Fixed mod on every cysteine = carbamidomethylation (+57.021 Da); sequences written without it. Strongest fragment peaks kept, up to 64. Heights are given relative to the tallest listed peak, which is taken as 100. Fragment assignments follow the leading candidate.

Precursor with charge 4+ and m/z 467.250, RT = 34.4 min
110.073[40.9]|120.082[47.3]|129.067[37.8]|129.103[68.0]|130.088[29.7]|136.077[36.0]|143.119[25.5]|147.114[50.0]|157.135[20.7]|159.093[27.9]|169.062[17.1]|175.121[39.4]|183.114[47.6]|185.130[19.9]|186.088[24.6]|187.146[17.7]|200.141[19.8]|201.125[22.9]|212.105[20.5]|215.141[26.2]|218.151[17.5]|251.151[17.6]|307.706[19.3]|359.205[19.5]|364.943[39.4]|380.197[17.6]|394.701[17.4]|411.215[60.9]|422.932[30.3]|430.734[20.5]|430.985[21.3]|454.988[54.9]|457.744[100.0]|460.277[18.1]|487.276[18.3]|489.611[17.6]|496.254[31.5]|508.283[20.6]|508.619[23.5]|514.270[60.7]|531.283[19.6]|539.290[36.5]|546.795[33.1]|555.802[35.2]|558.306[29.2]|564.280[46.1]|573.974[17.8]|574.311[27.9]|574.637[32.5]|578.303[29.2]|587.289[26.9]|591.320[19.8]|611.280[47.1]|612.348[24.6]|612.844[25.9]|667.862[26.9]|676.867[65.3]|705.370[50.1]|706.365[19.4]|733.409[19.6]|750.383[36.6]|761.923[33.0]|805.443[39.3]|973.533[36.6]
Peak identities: 110.073 (H immonium) | 129.067 (b2+) | 129.103 (y1-H2O+) | 130.088 (y1-NH3+) | 147.114 (y1+) | 307.706 (y5++) | 380.197 (internal ELH) | 487.276 (y8++) | 496.254 (b6-H2O+) | 508.283 (y13+++) | 508.619 (y13+++ M+1) | 514.270 (b6+) | 546.795 (y9-H2O++) | 555.802 (y9++) | 573.974 (b16+++) | 574.311 (b16+++ M+1) | 612.348 (y10++) | 612.844 (y10++ M+1) | 667.862 (y11-H2O++) | 676.867 (y11++) | 733.409 (y12++) | 761.923 (y13++) | 805.443 (y14++) | 973.533 (y8+)
Candidates: {"AGQSGLELHTEETRPLK": "very strong, 99%"}
PTMs: none
Formula: C79H132N24O28
Calculated mass: 1864.9643 Da
Explained intensity: 39%
Bond coverage: 10 of 16
Organism: Homo sapiens
Neutral mass: 1864.971 Da

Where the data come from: This one is from Homo sapiens. The technique used to fragment the peptides was HCD.